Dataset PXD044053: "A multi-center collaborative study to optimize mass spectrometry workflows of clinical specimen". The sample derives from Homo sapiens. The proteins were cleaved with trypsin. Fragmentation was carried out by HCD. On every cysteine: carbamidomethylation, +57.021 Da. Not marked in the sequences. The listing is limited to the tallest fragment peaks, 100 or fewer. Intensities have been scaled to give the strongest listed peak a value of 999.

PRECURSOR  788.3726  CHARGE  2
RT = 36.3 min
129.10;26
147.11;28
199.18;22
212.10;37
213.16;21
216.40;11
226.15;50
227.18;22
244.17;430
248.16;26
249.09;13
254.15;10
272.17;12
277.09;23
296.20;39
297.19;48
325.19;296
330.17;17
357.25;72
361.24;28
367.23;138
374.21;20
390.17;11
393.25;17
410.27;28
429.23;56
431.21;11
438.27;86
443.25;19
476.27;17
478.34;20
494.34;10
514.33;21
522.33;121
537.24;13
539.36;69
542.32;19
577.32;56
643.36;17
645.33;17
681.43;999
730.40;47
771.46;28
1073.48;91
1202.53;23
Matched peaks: 199.18 = a2, 227.18 = b2, 272.17 = y2, 374.21 = b3, 537.24 = y10++, 645.33 = y6, 1073.48 = y10, 1202.53 = y11
Top candidate: LLM(ox)EPTDDGNTTPR (55%); else another sequence or form (45%)
Observed mass: 1574.731 Da